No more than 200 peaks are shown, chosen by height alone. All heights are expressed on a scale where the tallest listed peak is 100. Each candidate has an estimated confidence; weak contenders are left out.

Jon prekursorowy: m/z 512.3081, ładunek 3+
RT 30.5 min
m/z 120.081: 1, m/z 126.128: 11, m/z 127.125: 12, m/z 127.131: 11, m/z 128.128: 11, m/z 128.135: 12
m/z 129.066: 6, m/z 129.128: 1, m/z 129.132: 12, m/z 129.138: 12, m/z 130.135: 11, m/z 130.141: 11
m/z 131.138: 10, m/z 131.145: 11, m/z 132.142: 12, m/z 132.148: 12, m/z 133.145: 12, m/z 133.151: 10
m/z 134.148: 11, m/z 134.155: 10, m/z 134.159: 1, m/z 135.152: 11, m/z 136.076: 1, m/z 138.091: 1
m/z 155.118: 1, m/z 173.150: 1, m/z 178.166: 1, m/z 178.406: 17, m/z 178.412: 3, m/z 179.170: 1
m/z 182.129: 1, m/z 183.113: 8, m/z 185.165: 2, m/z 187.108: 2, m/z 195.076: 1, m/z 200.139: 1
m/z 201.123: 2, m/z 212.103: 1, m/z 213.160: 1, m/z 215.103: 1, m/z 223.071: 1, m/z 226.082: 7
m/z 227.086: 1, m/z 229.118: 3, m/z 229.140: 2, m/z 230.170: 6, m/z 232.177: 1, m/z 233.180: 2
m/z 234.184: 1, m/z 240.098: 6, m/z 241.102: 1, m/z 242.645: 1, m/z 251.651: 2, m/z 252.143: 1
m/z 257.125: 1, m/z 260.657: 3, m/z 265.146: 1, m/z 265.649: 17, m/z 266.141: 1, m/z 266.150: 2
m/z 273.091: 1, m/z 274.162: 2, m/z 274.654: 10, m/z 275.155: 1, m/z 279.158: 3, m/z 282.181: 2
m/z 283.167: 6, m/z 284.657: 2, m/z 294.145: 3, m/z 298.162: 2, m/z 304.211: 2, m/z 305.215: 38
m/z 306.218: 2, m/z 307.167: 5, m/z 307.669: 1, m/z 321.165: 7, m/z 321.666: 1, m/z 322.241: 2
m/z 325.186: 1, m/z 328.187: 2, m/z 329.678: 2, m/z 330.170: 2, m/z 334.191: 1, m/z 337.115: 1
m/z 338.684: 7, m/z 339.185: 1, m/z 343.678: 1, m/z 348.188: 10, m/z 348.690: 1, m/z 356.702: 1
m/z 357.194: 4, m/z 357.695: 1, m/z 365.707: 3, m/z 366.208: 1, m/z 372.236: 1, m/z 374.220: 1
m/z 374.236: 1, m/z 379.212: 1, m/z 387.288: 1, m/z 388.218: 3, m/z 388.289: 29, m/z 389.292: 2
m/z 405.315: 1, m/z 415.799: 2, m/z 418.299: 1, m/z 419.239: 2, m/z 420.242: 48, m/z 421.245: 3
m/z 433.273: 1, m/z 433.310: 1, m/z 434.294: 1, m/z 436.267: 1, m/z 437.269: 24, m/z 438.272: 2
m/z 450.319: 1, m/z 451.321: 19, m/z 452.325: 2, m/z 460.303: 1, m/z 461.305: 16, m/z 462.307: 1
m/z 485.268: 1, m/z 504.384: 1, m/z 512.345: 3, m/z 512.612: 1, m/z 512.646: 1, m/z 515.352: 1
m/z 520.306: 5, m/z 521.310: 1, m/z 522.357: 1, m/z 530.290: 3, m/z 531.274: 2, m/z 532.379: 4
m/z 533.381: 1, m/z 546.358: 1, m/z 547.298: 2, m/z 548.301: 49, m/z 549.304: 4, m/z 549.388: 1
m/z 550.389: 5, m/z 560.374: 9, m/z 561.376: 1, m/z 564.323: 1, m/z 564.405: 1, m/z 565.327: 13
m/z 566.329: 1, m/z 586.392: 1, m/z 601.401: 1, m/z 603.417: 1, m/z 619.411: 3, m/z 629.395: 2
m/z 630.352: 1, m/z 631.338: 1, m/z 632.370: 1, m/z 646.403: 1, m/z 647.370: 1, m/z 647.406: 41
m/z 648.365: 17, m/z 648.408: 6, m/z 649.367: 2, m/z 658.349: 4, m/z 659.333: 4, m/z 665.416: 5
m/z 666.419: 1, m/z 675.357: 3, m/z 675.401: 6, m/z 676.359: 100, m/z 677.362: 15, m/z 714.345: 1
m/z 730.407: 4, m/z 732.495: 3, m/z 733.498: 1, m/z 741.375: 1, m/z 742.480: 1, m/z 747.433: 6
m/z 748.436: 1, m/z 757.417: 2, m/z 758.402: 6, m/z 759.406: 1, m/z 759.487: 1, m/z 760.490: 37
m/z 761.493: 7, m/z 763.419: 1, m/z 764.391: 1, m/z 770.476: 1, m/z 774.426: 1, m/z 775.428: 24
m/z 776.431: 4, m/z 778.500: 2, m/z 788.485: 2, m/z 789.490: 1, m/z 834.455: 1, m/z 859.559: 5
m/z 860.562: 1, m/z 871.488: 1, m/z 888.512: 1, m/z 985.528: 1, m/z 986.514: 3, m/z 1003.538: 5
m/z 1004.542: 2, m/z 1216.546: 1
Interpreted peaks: 451.321 [y1 +K[TMTpro]] | 550.389 [y2 +V] | 647.406 [y3 +D[Dehydrated]] | 760.490 [y4 +L] | 859.559 [y5 +V] | 420.242 [b1 +[TMTpro]-D] | 548.301 [b2 +Q] | 676.359 [b3 +Q] | 775.428 [b4 +V] | 888.512 [b5 +L] | 985.528 [b6 +D[Dehydrated]] | 433.310 [y1-H2O] | 434.294 [y1-NH3] | 532.379 [y2-H2O] | 629.395 [y3-H2O] | 742.480 [y4-H2O] | 372.236 [y4-NH3 2+] | 530.290 [b2-H2O] | 531.274 [b2-NH3] | 658.349 [b3-H2O] | 659.333 [b3-NH3] | 757.417 [b4-H2O] | 758.402 [b4-NH3] | 871.488 [b5-NH3] | 520.306 [a2] | 648.365 [a3] | 747.433 [a4] | 185.165 [VL-CO internal] | 213.160 [VL internal] | 257.125 [QQ internal] | 305.215 [tag ion] | 126.128 [tag reporter] | 127.125 [tag reporter] | 127.131 [tag reporter] | 128.128 [tag reporter] | 128.135 [tag reporter] | 129.128 [tag reporter] | 129.132 [tag reporter] | 129.138 [tag reporter] | 130.135 [tag reporter] | 130.141 [tag reporter] | 131.138 [tag reporter] | 131.145 [tag reporter] | 132.142 [tag reporter] | 132.148 [tag reporter] | 133.145 [tag reporter] | 133.151 [tag reporter] | 134.148 [tag reporter] | 134.155 [tag reporter] | 134.159 [tag reporter] | 135.152 [tag reporter] | 306.218 [tag ion iso1] | 421.245 [b1 iso1] | 452.325 [y1 iso1] | 521.310 [a2 iso1] | 533.381 [y2-H2O iso1] | 549.304 [b2 iso1] | 648.408 [y3 iso1] | 649.367 [a3 iso1] | 677.362 [b3 iso1] | 748.436 [a4 iso1] | 759.406 [b4-NH3 iso1] | 761.493 [y4 iso1] | 776.431 [b4 iso1] | 860.562 [y5 iso1]
Ranking:
#1 [TMTpro]-DQQVLD[Dehydrated]VK[TMTpro] | medium, 75%
Precursor neutral mass: 1533.902 Da

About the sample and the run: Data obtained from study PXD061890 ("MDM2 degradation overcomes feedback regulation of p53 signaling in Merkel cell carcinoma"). The analysed material came from Homo sapiens. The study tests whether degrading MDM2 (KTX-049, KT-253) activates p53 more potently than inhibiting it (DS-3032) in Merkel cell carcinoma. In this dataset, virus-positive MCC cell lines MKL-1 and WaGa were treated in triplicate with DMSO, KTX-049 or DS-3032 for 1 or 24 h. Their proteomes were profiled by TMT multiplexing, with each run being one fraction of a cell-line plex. Digestion was done with trypsin. Instrument: Orbitrap Fusion Lumos (fragmentation by HCD).